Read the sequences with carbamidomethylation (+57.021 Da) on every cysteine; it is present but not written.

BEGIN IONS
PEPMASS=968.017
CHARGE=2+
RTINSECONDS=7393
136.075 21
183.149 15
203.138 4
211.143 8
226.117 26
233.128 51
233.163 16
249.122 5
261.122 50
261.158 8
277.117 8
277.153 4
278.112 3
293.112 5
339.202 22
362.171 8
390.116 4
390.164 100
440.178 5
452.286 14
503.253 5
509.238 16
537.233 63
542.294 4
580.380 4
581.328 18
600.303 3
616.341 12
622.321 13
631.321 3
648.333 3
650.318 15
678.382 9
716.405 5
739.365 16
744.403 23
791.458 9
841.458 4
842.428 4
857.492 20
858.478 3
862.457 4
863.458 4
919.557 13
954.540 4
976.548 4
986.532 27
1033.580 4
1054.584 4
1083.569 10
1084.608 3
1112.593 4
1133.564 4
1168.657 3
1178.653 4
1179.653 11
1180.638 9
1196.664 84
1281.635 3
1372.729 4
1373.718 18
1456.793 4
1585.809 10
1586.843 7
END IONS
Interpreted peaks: 203.138 -> y2 +IA, 739.365 -> y6, 278.112 -> b2 +YN, 503.253 -> b4 +KP, 631.321 -> b5 +Q, 744.403 -> b6 +I, 857.492 -> b7 +L, 986.532 -> b8 +E, 1083.569 -> b9 +P, 542.294 -> b9^2, 1196.664 -> b10 +I, 1456.793 -> b12 +PY, 1585.809 -> b13 +E, 1178.653 -> b10-H2O, 1179.653 -> b10-NH3, 716.405 -> a6, 339.202 -> PQI internal, 390.164 -> PYE internal, 440.178 -> YEF internal, 452.286 -> PQIL internal, 537.233 -> PYEF internal, 581.328 -> PQILE internal, 600.303 -> PIPYE internal, 650.318 -> PYEFI internal, 678.382 -> PQILEP internal, 136.075 -> Y immonium
Match: YNKPQILEPIPYEFIA (confident)
Modified residues: none; Intensity explained: 58%; Bonds covered: 11 of 15; From protein: Large ribosomal subunit protein eL21 (MEDL_38695, A0A8S3T170); Protein's organism: Mytilus edulis; Neutral mass: 1934.019 Da; Residues whose order the peaks leave open: Y1-N2, K3-P4, P11-Y12, I15-A16

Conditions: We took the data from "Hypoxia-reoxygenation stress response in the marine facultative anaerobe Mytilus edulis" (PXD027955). Sample species: Mytilus edulis. Experimental condition: material: digestive gland mitochondria; extract: phosphoprotein enrichment; treatment: hypoxia-reoxygenation (10 min anoxia, 15 min reoxygenation). The peptides result from digestion with trypsin. Mass spectrometer used: Q Exactive.